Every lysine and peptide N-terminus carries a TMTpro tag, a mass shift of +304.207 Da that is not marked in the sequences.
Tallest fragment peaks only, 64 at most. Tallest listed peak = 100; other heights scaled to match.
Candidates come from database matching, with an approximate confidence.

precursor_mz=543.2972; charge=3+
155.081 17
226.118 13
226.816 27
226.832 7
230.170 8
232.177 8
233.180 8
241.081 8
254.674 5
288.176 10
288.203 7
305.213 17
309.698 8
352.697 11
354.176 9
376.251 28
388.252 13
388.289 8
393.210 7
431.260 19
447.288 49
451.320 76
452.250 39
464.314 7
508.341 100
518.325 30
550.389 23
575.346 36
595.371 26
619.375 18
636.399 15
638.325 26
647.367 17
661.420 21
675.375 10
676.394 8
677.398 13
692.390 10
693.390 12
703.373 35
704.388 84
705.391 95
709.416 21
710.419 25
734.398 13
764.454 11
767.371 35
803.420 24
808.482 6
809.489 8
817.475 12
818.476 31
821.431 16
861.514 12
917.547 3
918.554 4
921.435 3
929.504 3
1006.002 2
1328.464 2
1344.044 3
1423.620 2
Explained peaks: 451.320 -> y1+, 508.341 -> y2+, 254.674 -> y2++, 636.399 -> y3+, 764.454 -> y5+, 861.514 -> y6+, 431.260 -> y6++, 452.250 -> b1+, 638.325 -> b2+, 767.371 -> b3+, 921.435 -> b5+, 619.375 -> y3-NH3+, 703.373 -> b3-CH4SO+, 226.118 -> int. PGA, 354.176 -> int. PGAQ, 305.213 -> tag ion
Suggested sequence: M(ox)WEPGAQGK 99%
PTMs: oxidation on M1 | Calculated monoisotopic mass: 1626.8685 Da | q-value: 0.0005 | Protein match: Phosphate-binding protein (pstS, Q6MMH3) | Location: 129-137 | Organism: Bdellovibrio bacteriovorus | Order not fixed by the main ion series: none

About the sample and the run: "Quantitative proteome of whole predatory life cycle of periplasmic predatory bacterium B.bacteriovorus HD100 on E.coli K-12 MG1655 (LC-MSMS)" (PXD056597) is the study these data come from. Sampled organism(s): Bdellovibrio bacteriovorus HD100. Sample details: strain: HD100 and K-12 MG1655; material: cell pellet; genotype: wild type; medium: Ca/HEPES buffer. The digestion used trypsin. Data acquired on Orbitrap Fusion Lumos.